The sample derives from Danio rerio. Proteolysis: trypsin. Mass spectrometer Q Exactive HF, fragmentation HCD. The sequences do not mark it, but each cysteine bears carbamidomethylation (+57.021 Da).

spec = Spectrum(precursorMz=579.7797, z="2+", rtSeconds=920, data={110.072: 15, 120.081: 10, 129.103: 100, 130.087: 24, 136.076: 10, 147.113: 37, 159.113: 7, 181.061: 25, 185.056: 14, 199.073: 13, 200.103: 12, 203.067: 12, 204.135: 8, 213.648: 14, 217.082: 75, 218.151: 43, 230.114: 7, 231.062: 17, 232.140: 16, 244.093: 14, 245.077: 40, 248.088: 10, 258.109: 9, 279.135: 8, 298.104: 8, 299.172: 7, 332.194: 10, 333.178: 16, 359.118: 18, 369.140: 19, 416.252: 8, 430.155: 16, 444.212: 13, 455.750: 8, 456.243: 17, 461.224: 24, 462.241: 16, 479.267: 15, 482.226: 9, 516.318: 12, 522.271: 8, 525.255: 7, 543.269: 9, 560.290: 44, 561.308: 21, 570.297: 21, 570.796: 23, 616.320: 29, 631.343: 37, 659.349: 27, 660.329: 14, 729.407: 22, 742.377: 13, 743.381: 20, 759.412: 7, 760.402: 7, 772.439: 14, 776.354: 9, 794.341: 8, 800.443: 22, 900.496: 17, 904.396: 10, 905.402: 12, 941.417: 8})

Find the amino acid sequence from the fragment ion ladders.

Precursor (2+) at m/z 579.7797: neutral mass 1157.545 Da.

y series read C-terminus first; origin at water plus a proton (19.018):
y1 147.113: +128.095 = K
y2 218.151: +71.038 = A
y4 479.267: +261.116 = a mass that would fit F + N
y5 616.320: +137.053 = H
y6 729.407: +113.087 = L/I
y7 800.443: +71.036 = A
Last y -> MH+ (whole peptide): 358.11 = a gap of unknown composition

From the N-terminus, the b series, with one proton (1.007) as its origin:
b2 231.062: +230.055 = a mass that would fit D + D
b3 359.118: +128.056 = Q
b4 430.155: +71.037 = A
b? 794.341: +364.186 = a gap of unknown composition
b? 941.417: +147.076 = F
MH+ minus water minus the last b ion: 199.12 = a mass that would fit A + K

Between the cleavages of b 794.341 and y 479.267, by the precursor mass: 114.05 = N

So far the sequence reads [gap 230.055]QALHNFAK, with masses in place of the unread parts. L stands for leucine or isoleucine, which have the same mass.

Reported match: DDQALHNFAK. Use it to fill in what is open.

230.055 Da is DD, whose residues add up to 230.054.
Peptide mass: 1157.547 Da (calculated).

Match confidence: confident
Marked peaks:
147.11	y(1)
218.15	y(2)
479.27	y(4)
616.32	y(5)
729.41	y(6)
800.44	y(7)
522.27	y(9)²⁺
231.06	b(2)
359.12	b(3)
430.16	b(4)
794.34	b(7)
941.42	b(8)
129.10	y(1)-H2O
130.09	y(1)-NH3
462.24	y(4)-NH3
456.24	y(8)-NH3²⁺
203.07	a(2)
110.07	Imm-H
120.08	Imm-F